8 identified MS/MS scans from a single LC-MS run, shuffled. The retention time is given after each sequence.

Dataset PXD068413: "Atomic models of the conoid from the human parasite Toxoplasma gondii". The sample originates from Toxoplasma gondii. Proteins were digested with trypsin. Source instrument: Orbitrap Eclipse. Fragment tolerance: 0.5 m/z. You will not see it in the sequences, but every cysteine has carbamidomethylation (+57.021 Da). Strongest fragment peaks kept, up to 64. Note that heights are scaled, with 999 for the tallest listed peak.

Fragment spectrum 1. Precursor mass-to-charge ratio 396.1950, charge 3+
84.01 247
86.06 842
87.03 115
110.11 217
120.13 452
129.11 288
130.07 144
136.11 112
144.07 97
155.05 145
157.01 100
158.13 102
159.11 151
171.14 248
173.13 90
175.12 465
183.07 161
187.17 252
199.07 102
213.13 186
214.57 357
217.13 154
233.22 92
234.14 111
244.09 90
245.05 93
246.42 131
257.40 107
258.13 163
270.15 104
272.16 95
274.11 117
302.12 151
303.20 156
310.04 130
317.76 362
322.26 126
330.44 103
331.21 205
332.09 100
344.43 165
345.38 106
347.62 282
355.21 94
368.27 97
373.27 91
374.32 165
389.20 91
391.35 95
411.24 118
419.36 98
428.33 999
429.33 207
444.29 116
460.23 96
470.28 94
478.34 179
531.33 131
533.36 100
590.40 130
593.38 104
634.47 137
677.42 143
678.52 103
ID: AGEDASDLPGVR
Confidence: 0.99
Other candidates: n/a
Marked peaks:
ion	m/z
y(1)	175.12
y(2)	274.11
y(3)	331.21
y(4)	428.33
y(4) 2+	214.57
b(2)	129.11
b(3)	258.13
y(1)-NH3	158.13
y(4)-NH3	411.24
L/I immonium	86.06
y(4) isotope	429.33
RT (min): 31.6

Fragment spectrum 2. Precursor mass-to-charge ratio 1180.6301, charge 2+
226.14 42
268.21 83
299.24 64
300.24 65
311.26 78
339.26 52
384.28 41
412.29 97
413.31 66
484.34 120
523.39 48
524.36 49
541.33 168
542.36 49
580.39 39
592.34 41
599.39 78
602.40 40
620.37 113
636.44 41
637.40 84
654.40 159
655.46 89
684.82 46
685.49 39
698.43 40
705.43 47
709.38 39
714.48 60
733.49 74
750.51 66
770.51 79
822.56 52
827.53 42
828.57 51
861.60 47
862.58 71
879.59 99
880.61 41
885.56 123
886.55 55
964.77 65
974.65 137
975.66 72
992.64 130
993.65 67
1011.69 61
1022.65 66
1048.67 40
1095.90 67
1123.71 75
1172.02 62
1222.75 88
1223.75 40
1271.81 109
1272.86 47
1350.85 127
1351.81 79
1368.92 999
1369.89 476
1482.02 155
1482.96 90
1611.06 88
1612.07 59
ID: LGPAPSNLELPPTVFLDDHTVK
Confidence: 0.99
Other candidates: n/a
Marked peaks:
ion	m/z
y(4)	484.34
y(5)	599.39
y(6)	714.48
y(7)	827.53
y(11)	1271.81
y(11) 2+	636.44
y(12)	1368.92
y(13)	1482.02
y(14)	1611.06
y(18) 2+	1011.69
y(20) 2+	1095.90
b(3)	268.21
b(4)	339.26
b(6)	523.39
b(7)	637.40
b(8)	750.51
b(9)	879.59
b(10)	992.64
y(12)-H2O	1350.85
b(7)-NH3	620.37
b(8)-NH3	733.49
b(9)-H2O	861.60
a(4)	311.26
a(10)	964.77
y(8) or b(10)-H2O	974.65
b(9) isotope	880.61
b(10) isotope	993.65
y(11) isotope	1272.86
y(12) isotope	1369.89
y(13) isotope	1482.96
y(14) isotope	1612.07
RT (min): 85.3

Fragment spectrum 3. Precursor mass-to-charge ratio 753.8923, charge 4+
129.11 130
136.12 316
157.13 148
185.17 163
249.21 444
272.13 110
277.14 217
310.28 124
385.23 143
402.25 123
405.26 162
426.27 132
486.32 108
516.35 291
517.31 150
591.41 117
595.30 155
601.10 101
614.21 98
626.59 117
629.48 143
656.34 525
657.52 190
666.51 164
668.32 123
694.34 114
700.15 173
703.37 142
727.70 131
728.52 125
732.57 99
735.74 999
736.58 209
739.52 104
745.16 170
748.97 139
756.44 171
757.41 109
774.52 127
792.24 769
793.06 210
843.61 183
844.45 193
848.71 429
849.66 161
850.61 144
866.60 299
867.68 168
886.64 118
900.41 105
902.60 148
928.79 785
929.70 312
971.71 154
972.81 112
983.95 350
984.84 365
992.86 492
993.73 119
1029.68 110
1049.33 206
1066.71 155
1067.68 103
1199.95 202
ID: LASASSVSAAAATKPEDELM[+15.9949]SLLSAATIYK
Confidence: 0.99
Other candidates: n/a
Marked peaks:
ion	m/z
y(2)	310.28
y(5)	595.30
y(6)	666.51
y(8)	866.60
y(10)	1066.71
y(19) 2+	1049.33
b(2)	185.17
b(3)	272.13
b(8)	703.37
b(9)	774.52
b(19) 2+	900.41
y(1)-H2O	129.11
y(3)-H2O	405.26
b(9)-H2O	756.44
a(2)	157.13
a(5)	402.25
Y immonium	136.12
b(9)-H2O isotope	757.41
y(8) isotope	867.68
y(10) isotope	1067.68
RT (min): 97.7

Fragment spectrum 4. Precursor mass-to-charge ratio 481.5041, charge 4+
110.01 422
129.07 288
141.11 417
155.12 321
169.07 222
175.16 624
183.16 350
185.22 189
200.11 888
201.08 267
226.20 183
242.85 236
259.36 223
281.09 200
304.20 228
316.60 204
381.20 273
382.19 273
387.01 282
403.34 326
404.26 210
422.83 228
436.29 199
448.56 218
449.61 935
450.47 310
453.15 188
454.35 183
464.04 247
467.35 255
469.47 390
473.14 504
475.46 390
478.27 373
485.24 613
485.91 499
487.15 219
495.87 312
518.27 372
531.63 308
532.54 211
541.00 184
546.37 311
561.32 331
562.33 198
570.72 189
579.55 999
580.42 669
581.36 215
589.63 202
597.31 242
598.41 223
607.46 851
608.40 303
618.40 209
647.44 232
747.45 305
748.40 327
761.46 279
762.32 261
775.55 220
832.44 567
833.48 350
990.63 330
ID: EAGHTTPAPAGSATQAVTKK
Confidence: 0.99
Other candidates: n/a
Marked peaks:
ion	m/z
y(4)	475.46
y(5)	546.37
y(7)	775.55
y(10)	990.63
y(11) 2+	531.63
y(12) 3+	387.01
b(6)	597.31
b(5)-H2O	478.27
b(10) 2+ or y(9) 2+	467.35
y(10) 2+ or b(11) 2+	495.87
H immonium	110.01
RT (min): 15.4

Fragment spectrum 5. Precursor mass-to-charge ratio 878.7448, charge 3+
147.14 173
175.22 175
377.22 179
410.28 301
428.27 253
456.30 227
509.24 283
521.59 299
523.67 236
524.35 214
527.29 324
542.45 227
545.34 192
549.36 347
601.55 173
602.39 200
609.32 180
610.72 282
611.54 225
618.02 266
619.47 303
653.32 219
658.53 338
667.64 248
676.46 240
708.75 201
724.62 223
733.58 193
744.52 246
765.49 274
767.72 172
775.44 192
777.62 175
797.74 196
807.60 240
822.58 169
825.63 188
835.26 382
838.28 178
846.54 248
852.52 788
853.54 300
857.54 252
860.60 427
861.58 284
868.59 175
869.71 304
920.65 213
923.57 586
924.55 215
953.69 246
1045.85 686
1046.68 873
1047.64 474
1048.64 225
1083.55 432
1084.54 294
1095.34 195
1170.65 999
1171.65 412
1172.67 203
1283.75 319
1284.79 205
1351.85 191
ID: ESGATVPSHSPSTLLSCASSETATEK
Confidence: 0.99
Other candidates: n/a
Marked peaks:
ion	m/z
y(1)	147.14
y(3)	377.22
y(5)	549.36
y(7)	765.49
y(8)	852.52
y(9)	923.57
y(10)	1083.55
y(10) 2+	542.45
y(11)	1170.65
y(12)	1283.75
y(20) 2+	1045.85
y(21) 2+	1095.34
b(6)	545.34
b(14)	1351.85
b(14) 2+	676.46
b(5)-H2O	428.27
b(6)-H2O	527.29
b(14)-H2O 2+	667.64
b(16)-H2O 2+	767.72
y(18) 2+ or b(10)	953.69
y(8) isotope	853.54
y(9) isotope	924.55
y(10) isotope	1084.54
y(11) isotope	1171.65
y(12) isotope	1284.79
RT (min): 50.8

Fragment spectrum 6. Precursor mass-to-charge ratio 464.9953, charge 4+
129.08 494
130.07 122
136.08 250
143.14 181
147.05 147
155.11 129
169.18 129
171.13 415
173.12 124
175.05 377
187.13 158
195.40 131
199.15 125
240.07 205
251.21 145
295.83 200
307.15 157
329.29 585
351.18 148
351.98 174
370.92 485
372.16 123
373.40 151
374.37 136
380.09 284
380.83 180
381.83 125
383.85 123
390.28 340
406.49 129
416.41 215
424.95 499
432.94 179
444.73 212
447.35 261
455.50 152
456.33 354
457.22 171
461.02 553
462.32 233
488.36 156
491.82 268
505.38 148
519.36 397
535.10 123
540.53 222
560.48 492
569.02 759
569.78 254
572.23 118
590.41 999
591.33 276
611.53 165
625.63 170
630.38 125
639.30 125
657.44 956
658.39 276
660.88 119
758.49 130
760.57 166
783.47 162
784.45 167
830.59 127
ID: QQESRPGVSGAGLAESKR
Confidence: 0.99
Other candidates: n/a
Marked peaks:
ion	m/z
y(1)	175.05
y(3)	390.28
y(4)	519.36
y(5)	590.41
y(7)	760.57
y(9) 2+	444.73
y(10) 2+	488.36
b(7)	783.47
b(12)-H2O 2+	569.02
y(5) isotope	591.33
RT (min): 15.3

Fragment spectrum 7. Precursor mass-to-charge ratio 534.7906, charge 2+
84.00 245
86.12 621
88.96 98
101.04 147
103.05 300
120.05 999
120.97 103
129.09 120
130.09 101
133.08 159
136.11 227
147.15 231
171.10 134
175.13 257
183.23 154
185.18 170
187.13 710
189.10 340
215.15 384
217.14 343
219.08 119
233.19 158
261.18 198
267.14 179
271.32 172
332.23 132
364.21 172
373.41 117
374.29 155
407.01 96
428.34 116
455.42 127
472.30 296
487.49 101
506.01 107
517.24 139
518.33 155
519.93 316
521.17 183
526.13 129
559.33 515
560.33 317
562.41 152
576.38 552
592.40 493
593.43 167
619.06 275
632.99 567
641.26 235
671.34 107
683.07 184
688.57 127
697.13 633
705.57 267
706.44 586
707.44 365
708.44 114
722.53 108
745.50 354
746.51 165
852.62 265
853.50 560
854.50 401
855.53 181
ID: SEFIAFLNK
Confidence: 0.99
Other candidates: n/a
Marked peaks:
ion	m/z
y(1)	147.15
y(2)	261.18
y(3)	374.29
y(5)	592.40
y(6)	705.57
y(7)	852.62
b(2)	217.14
b(3)	364.21
y(1)-H2O	129.09
a(2)	189.10
precursor-H2O 2+	526.13
L/I immonium	86.12
F immonium	120.05
y(5) isotope	593.43
RT (min): 69.9

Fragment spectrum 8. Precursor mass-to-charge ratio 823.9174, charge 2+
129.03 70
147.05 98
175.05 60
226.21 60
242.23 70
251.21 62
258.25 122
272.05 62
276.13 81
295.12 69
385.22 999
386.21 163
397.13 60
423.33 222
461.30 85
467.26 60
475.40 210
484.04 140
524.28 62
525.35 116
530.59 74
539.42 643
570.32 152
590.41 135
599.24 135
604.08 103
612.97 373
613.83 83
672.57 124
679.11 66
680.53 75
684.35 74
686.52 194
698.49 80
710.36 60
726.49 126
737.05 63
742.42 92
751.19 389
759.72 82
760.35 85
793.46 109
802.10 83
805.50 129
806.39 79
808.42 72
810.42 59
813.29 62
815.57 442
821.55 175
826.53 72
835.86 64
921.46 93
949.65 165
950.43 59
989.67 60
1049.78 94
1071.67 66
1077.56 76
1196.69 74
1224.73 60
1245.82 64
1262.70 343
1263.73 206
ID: RLDPTTHQQFFEK
Confidence: 0.99
Other candidates: n/a
Marked peaks:
ion	m/z
y(1)	147.05
y(2)	276.13
y(3)	423.33
y(4)	570.32
y(5)	698.49
y(6)	826.53
y(10)	1262.70
b(3)	385.22
b(6)	684.35
b(7)	821.55
b(8)	949.65
b(8) 2+	475.40
b(9)	1077.56
b(9) 2+	539.42
b(10)	1224.73
b(10) 2+	612.97
b(11) 2+	686.52
b(12) 2+	751.19
y(2)-H2O	258.25
y(6)-H2O	808.42
y(12)-H2O 2+	737.05
a(2)	242.23
a(7)	793.46
a(8)	921.46
a(10)	1196.69
b(3) isotope	386.21
y(10) isotope	1263.73
RT (min): 29.4